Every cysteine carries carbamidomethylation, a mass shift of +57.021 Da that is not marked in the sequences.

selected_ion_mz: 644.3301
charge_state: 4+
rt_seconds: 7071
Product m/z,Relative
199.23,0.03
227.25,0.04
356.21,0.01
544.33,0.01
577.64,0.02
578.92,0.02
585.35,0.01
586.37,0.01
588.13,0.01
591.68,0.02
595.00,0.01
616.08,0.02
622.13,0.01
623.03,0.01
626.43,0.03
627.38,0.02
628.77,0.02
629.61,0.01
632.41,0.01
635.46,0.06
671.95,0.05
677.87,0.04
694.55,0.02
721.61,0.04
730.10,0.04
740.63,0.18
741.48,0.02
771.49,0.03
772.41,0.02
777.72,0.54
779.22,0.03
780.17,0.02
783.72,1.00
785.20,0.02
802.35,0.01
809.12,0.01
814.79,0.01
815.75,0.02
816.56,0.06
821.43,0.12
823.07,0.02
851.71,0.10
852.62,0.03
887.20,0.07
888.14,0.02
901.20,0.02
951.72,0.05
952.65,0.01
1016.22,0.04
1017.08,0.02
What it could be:
1) IIEGMEEAGSVALEELVEKEKDR [0.99]
Mods: none | Elemental formula: C109H184N28O41S | Backbone bonds with an ion: 9 of 22 | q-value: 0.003 | Protein's organism: Homo sapiens | Measured neutral mass: 2573.291 Da | Termini: one end was not made by the enzyme
Identified fragments:
* 199.23 = a2+
* 227.25 = b2+
* 677.87 = y18+++
* 730.10 = y12++
* 740.63 = y20+++
* 777.72 = y21-H2O+++
* 783.72 = y21+++
* 821.43 = y22+++
* 823.07 = y14++
* 851.71 = y15++
* 887.20 = y16++
* 951.72 = y17++
* 1016.22 = y18++

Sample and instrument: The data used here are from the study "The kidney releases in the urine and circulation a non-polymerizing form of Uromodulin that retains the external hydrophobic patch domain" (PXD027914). The sample was obtained from Homo sapiens. Sample conditions: method: Orbitrap Fusion Lumos, chymotrypsin digest, CID. Proteolysis was carried out with chymotrypsin. Precursor fragmentation: CID. Fragment masses are of low resolution, good to about 0.5 m/z.